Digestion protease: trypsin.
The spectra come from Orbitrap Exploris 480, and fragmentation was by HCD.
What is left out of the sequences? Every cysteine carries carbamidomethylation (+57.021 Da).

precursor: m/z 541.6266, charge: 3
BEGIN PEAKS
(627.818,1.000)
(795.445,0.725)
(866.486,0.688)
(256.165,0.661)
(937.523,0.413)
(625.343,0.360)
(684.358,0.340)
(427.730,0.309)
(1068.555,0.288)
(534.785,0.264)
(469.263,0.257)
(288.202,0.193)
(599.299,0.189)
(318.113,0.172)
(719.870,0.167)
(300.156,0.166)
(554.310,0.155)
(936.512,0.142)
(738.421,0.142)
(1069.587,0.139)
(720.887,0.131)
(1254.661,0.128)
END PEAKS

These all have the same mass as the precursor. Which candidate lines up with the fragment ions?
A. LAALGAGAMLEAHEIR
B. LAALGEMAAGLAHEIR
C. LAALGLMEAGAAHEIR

Answer B: LAALGEMAAGLAHEIR. Matching b and y ions: 9 for A, 16 for B and 9 for C.

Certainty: near certain
Assigned peaks: 256.165: b3, 288.202: y2, 300.156: LGE internal, 318.113: GEM internal, 469.263: y9(2+), 534.785: y10(2+), 554.310: y4, 599.299: y11(2+), 625.343: y5, 627.818: y12(2+), 684.358: y13(2+), 719.870: y14(2+), 738.421: y6, 795.445: y7, 866.486: y8, 937.523: y9, 1068.555: y10, 1069.587: b12